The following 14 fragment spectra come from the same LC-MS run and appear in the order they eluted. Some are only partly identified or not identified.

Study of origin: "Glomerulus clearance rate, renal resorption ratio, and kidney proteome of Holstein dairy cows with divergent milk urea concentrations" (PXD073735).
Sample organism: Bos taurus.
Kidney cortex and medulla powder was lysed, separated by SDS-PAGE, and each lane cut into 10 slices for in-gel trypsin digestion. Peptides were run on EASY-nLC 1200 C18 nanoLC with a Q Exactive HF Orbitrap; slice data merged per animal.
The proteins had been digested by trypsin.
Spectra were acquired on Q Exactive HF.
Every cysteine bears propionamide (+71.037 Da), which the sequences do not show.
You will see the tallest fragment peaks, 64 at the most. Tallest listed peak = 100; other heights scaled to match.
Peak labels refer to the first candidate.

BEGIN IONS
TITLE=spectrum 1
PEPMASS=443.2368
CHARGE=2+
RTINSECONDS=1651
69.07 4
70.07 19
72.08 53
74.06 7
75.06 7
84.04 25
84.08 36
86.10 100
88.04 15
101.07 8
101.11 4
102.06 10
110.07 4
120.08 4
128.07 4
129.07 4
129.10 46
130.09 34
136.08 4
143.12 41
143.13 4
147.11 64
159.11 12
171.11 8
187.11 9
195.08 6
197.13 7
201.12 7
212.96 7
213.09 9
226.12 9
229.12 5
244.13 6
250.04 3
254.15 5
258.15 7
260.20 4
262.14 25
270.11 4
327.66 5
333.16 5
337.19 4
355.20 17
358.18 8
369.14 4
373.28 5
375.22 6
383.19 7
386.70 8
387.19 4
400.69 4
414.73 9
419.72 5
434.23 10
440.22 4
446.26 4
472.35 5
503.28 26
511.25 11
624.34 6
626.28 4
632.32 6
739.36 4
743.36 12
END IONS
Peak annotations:
84.04	E-H2O immonium
84.08	K-NH3 immonium
86.10	L/I immonium
88.04	D immonium
101.07	internal-GA-CO
101.11	K immonium
102.06	E immonium
129.07	internal-GA
129.10	y1-H2O
130.09	y1-NH3
143.12	a2
147.11	y1
171.11	b2
195.08	internal-T[Dehydrated]E-H2O
197.13	internal-IT[Dehydrated]
201.12	internal-LD-CO
213.09	internal-T[Dehydrated]E
229.12	internal-LD
244.13	y2-H2O
254.15	b3
262.14	y2
270.11	internal-T[Dehydrated]EG
355.20	a4
358.18	y7 2+
375.22	y3
383.19	b4
414.73	y8 2+
434.23	prec-H2O 2+
440.22	b5
446.26	y4
503.28	y5
511.25	b6
624.34	b7
632.32	y6
739.36	b8
Putative IDs: {"GIT[Dehydrated]EGALDK": "85%"}
Modifications: dehydration on T3 | Chemical formula: C38H64N10O14 | Share of listed intensity explained: 72% | Organism: Bos taurus

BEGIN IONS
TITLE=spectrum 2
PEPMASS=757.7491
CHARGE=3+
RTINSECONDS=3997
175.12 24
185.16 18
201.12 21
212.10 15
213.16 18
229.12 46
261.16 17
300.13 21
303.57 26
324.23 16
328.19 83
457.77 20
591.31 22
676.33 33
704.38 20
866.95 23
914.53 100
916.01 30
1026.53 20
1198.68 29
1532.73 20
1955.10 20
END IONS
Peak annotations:
185.16	internal-VL-CO
201.12	a2
213.16	internal-VL
229.12	b2
324.23	internal-PIL
328.19	b3
457.77	y8 2+
591.31	y5
914.53	y8
1198.68	y11
Putative IDs: {"LDVLVNNAYAGVQPILNN[Deamidated]SKK": "45%", "LDVLVNNAYAGVQPILN[Deamidated]NSKK": "40%"}
Same sequence; the site is what is uncertain.
Organism: Bos taurus

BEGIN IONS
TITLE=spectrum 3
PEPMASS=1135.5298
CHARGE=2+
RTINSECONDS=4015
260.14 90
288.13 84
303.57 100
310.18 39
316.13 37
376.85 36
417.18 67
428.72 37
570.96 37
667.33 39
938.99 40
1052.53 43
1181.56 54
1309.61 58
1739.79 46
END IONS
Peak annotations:
260.14	a2
288.13	b2
310.18	y2
316.13	internal-WE
417.18	b3
667.33	y5
1052.53	y9
1181.56	y10
1309.61	y11
1739.79	y15
Putative IDs: {"TWELANNMQEAQSVDEIYK isolated at M+1": "90%"}
Modifications: none | Chemical formula: C98H149N25O35S | Share of listed intensity explained: 69% | Organism: Bos taurus

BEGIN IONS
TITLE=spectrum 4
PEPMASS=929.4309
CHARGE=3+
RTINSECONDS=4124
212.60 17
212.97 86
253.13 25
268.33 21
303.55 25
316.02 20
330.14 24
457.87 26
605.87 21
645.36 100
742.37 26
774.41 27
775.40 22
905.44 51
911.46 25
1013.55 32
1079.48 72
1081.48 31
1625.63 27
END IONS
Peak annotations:
330.14	b3
645.36	y6
742.37	b7
905.44	y8
1079.48	y9
Putative IDs: {"NSQLDLASKEDFMNICMEPNTVSK isolated at M+1": "75%", "NSQLDLASKEDFMN[Deamidated]ICMEPNTVSK": "10%"}
A deamidated peptide is hard to tell from a heavier isotope of the unmodified one.
Organism: Bos taurus

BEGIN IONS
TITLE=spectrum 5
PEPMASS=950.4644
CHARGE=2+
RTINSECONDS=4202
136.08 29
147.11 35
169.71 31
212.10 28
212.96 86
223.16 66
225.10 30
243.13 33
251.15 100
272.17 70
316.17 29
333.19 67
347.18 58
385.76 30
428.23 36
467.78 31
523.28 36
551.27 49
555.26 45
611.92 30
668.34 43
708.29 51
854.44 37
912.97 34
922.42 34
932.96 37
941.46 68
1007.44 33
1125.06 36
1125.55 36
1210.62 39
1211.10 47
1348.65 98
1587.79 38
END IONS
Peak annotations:
147.11	y1
223.16	a2
251.15	b2
347.18	b3-H2O
523.28	a4
551.27	b4
555.26	y4
668.34	y5
854.44	y7
941.46	prec-NH3 2+
1348.65	y12
Putative IDs: {"HLNWPNPADSVICSFK isolated at M+1": "90%"}
Modifications: only the fixed ones | Chemical formula: C86H127N23O24S | Share of listed intensity explained: 41% | Organism: Bos taurus

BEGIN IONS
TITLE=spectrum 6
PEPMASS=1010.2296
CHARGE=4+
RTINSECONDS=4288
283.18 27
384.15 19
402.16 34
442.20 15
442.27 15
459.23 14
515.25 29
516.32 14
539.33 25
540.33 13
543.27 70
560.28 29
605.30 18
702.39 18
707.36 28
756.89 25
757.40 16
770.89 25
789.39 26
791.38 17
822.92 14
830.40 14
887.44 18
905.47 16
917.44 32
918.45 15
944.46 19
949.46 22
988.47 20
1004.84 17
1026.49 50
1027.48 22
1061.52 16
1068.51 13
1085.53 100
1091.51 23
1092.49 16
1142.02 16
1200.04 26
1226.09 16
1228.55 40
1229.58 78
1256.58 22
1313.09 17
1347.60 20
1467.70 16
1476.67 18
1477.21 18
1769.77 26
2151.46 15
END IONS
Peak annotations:
459.23	b8 2+
543.27	y10 2+
560.28	y5
707.36	b13 2+
756.89	b14 2+
789.39	y7
917.44	y8
988.47	y9
1068.51	y10-NH3
1085.53	y10
1091.51	b19 2+
1142.02	b20 2+
1229.58	y12
1347.60	b25 2+
1467.70	y15-NH3
Putative IDs: {"HNRPEPVSPQLSAVMEDMYTN[Deamidated]GPAALGSPAQTQGQEAR isolated at M+2": "85%", "HNRPEPVSPQLSAVMEDMYTNGPAALGSPAQTQGQEAR isolated at M+3": "5%"}
A deamidated peptide is hard to tell from a heavier isotope of the unmodified one.
Modifications: deamidation on N21 | Chemical formula: C169H267N51O60S2 | Share of listed intensity explained: 42% | Organism: Bos taurus

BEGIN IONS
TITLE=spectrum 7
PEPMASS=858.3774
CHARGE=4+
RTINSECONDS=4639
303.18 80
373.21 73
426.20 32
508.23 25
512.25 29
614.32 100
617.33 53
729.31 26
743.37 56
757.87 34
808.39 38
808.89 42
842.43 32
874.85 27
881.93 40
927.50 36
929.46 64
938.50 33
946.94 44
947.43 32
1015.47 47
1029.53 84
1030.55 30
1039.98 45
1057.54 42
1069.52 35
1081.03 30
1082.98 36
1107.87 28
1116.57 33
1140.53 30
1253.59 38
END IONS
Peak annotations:
373.21	y3
426.20	b5-H2O
617.33	y5
757.87	y13 2+
808.39	y14 2+
808.89	y14 2+ isotope
881.93	y15 2+
1069.52	y9
1082.98	y19 2+
Putative IDs: {"GEASVCSEDWESGEEFTCTVAHSDLPFPEK isolated at M+2": "60%"}

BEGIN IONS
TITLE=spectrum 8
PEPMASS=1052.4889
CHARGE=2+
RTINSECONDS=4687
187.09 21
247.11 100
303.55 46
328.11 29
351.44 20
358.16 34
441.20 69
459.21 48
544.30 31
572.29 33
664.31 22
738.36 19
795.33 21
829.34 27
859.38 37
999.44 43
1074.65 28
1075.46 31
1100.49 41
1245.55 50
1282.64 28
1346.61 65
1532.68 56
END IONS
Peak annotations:
247.11	y2
358.16	b3
441.20	b4-H2O
459.21	b4
544.30	a5
572.29	b5
859.38	y7
1075.46	y9
1245.55	y11
1346.61	y12
1532.68	y13
Putative IDs: {"LEDTLWTGLTDTHVQM[Oxidation]PM": "85%"}
Modifications: oxidation on M16 | Chemical formula: C91H142N22O31S2 | Share of listed intensity explained: 62% | Organism: Bos taurus

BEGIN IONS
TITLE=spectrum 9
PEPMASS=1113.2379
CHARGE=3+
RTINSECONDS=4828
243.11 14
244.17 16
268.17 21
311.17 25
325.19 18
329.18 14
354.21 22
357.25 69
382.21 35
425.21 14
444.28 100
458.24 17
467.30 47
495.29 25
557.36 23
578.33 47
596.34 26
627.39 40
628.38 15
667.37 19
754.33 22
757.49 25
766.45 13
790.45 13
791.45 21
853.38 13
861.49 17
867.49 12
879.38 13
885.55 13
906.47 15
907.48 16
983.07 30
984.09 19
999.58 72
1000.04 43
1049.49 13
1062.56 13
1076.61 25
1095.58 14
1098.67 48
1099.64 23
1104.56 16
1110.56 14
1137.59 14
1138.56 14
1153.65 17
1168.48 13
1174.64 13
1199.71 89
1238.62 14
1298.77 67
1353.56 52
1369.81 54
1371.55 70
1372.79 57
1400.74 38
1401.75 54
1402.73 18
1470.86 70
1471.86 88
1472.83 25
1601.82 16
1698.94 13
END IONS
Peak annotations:
243.11	internal-NQ
268.17	internal-PGL
311.17	internal-QSL-H2O
325.19	internal-PGLG
329.18	internal-QSL
357.25	y3
382.21	internal-PGLGG
425.21	b6-H2O
444.28	y4
495.29	internal-PGLGGI
557.36	y5
757.49	y7
879.38	b10
885.55	y8
983.07	y20 2+
999.58	y9
1098.67	y10
1168.48	b13-H2O
1199.71	y11
1298.77	y12
1353.56	b16-H2O
1369.81	y13
1371.55	b16
1470.86	y14
1471.86	y14 isotope
Putative IDs: {"GGLGTGMSM[Oxidation]AGSYGGAPGLGGITAVTVNQSLLSPLK isolated at M+2": "60%", "GGLGTGM[Oxidation]SMAGSYGGAPGLGGITAVTVNQSLLSPLK isolated at M+2": "30%"}
Same sequence; the site is what is uncertain.

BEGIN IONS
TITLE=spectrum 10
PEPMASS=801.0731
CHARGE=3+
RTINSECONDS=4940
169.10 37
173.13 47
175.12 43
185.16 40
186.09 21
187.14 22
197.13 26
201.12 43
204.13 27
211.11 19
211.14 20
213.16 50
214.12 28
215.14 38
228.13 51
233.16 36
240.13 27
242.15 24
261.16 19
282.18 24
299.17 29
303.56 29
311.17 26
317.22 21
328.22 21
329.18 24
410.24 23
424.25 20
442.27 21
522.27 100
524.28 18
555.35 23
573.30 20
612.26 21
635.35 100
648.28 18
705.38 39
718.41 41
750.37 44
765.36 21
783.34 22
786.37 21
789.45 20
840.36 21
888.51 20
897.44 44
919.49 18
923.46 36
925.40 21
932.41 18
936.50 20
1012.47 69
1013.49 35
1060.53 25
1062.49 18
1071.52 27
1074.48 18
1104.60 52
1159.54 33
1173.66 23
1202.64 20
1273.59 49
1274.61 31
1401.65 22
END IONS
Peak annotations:
175.12	y1
211.11	b2-NH3
228.13	b2
282.18	internal-PAL
311.17	b3-H2O
328.22	internal-TLI
329.18	b3
424.25	b4-H2O
442.27	b4
522.27	y4
555.35	b5
635.35	y5
718.41	b6
750.37	y6
897.44	y7
1012.47	y8
1159.54	y9
1273.59	y10
Putative IDs: {"VQTLIYPALQ[Deamidated]NFDFDLPSYR": "45%", "VQTLIYPALQNFDFDLPSYR isolated at M+1": "45%"}
A deamidated peptide is hard to tell from a heavier isotope of the unmodified one.
Organism: Bos taurus

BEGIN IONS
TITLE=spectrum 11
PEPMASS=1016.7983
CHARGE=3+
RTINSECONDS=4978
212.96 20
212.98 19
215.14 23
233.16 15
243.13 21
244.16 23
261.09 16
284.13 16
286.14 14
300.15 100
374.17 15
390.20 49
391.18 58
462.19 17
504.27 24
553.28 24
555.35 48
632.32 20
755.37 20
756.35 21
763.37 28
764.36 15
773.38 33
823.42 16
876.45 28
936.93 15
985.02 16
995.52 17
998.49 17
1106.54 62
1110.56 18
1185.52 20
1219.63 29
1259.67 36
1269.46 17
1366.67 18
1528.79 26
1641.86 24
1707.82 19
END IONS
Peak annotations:
300.15	b3
374.17	internal-EIM
390.20	y3
632.32	y5
763.37	y6
876.45	y7
1106.54	y9
1219.63	y10
1366.67	y11
Putative IDs: {"GIEIPEGTDYEM[Oxidation]DSQFLTEIMEINEK isolated at M+1": "85%"}
Modifications: oxidation on M12 | Chemical formula: C131H203N29O50S2 | Share of listed intensity explained: 34% | Organism: Bos taurus

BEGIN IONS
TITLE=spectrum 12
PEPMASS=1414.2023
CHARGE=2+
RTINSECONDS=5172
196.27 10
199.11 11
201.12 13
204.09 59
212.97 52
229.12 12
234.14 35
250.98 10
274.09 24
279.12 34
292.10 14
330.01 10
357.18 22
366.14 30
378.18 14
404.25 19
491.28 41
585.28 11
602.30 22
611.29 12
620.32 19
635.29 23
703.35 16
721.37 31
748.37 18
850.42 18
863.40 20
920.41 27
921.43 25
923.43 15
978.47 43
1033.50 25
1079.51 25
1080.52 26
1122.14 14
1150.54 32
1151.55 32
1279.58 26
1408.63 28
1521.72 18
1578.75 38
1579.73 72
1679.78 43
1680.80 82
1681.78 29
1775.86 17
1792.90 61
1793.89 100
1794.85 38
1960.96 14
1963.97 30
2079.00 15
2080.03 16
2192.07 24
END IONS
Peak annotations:
201.12	internal-IS
229.12	internal-VE
234.14	y2
279.12	b2
357.18	internal-VEQ
378.18	b3
404.25	y4
491.28	y5
620.32	y6
635.29	b5
703.35	y7-H2O
721.37	y7
748.37	b6
850.42	y8
863.40	b7
920.41	b8
978.47	y10
1033.50	b9
1079.51	y11
1080.52	y11 isotope
1150.54	y12
1151.55	y23-NH3 2+
1279.58	y13
1408.63	y14
1521.72	y15
1578.75	y16
1679.78	y17
1775.86	y18-NH3
1792.90	y18
1793.89	y18 isotope
Putative IDs: {"FMVEQLDGILTGLEEATGAETESGISK isolated at M+2": "99%"}
Modifications: none | Chemical formula: C121H197N29O46S | Share of listed intensity explained: 58% | Organism: Bos taurus

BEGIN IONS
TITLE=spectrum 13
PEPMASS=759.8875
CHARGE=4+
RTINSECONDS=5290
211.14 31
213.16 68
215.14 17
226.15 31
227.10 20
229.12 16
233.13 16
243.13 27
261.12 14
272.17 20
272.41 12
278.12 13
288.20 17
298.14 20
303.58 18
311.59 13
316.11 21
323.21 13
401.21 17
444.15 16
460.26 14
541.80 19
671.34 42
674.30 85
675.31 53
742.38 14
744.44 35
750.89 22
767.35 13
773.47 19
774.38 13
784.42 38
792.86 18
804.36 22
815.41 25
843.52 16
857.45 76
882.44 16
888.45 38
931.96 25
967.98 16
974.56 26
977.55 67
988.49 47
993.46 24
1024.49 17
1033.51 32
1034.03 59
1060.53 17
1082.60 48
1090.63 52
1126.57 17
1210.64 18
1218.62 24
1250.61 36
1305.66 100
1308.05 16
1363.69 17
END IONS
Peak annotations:
211.14	b2
298.14	internal-PEA
541.80	y9 2+
671.34	b6
742.38	y6-H2O
784.42	b7
857.45	y7
888.45	y14 2+
931.96	y15 2+
988.49	y16 2+
1060.53	b9
1082.60	y9
1126.57	y18 2+
1218.62	y20 2+
Putative IDs: {"LPYPEAIFELSFFFHDPKPFFTFAK isolated at M+1": "90%"}
Modifications: none | Chemical formula: C155H207N29O35 | Share of listed intensity explained: 27% | Organism: Bos taurus

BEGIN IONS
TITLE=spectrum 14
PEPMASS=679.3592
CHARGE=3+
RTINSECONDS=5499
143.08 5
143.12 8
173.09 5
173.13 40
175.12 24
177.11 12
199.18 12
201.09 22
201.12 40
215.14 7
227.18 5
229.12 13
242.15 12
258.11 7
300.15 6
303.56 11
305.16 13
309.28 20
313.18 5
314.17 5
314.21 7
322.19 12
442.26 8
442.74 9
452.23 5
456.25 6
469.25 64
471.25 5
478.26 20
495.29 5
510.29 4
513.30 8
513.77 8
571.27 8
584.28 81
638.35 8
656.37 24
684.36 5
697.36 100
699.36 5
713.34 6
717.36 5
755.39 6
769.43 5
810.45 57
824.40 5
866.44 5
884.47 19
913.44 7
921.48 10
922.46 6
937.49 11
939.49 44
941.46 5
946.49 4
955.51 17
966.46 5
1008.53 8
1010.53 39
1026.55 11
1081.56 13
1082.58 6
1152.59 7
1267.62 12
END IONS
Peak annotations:
143.08	internal-AA
173.09	internal-AE-CO
173.13	a2
175.12	y1
199.18	internal-LI-CO
201.09	internal-AE
201.12	b2
227.18	internal-LI
229.12	internal-ID
242.15	internal-IQ
258.11	internal-DAA
305.16	y2-NH3
314.17	internal-AEL
314.21	b3
322.19	y2
442.26	b4
452.23	y3-NH3
456.25	internal-IQAE[Methyl]
469.25	y3
495.29	b5-H2O
513.30	b5
584.28	y4
638.35	b6-H2O
656.37	b6
697.36	y5
810.45	y6
884.47	b8
921.48	y7-H2O
922.46	y7-NH3
937.49	b9-H2O
939.49	y7
955.51	b9
1008.53	b10-H2O
1010.53	y8
1026.55	b10
1081.56	y9
1152.59	y10
1267.62	y11
Putative IDs: {"TVIQAE[Methyl]IDAAAELIDFFR": "90%"}
Modifications: methylation on E6 | Chemical formula: C93H146N22O29 | Share of listed intensity explained: 81% | Organism: Bos taurus